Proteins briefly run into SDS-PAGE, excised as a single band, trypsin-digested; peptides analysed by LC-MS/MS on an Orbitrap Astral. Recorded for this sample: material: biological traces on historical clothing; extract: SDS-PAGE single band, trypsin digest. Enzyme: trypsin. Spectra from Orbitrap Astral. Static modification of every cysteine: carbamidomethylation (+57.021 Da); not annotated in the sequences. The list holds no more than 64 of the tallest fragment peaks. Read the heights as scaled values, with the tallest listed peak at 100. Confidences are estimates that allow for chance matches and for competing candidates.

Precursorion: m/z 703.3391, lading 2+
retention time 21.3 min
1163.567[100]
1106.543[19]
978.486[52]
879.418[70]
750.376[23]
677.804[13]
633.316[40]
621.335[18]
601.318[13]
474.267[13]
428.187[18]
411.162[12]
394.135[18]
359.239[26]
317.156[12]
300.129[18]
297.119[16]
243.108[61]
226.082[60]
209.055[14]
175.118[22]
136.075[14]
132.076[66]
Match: NQGQVEEFDAIR, 0.99
Monoisotopic mass: 1404.6634 Da
Error: +0.2 ppm
Precursor neutral mass: 1404.664 Da
Ions assigned: 175.118 is y1, 359.239 is y3, 474.267 is y4, 621.335 is y5, 750.376 is y6, 879.418 is y7, 978.486 is y8, 1106.543 is y9, 1163.567 is y10, 243.108 is b2, 300.129 is b3, 428.187 is b4, 226.082 is b2-NH3, 411.162 is b4-NH3